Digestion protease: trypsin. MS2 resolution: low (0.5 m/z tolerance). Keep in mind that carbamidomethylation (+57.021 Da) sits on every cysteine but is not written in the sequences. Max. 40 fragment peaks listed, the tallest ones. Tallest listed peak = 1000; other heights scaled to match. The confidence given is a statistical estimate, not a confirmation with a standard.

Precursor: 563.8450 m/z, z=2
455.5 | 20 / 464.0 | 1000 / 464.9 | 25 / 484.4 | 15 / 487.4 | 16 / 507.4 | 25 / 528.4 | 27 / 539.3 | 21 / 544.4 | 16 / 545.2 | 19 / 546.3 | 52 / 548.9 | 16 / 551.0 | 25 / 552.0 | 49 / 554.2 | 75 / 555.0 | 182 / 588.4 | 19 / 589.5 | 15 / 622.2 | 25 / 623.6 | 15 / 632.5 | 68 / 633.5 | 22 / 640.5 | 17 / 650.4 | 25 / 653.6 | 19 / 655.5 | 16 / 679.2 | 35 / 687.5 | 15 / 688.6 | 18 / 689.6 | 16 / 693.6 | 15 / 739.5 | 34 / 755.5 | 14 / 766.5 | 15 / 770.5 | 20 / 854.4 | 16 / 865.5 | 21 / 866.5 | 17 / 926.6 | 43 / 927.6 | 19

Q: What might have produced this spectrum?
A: {"LSPQLTVLQK": "98%"}

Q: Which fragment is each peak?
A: y8^2 = 464.0, parent-H2O^2 = 555.0, y8 = 926.6, b7 = 739.5, b6-H2O = 622.2, y9^2 = 507.4, b5 = 539.3, y8+i = 927.6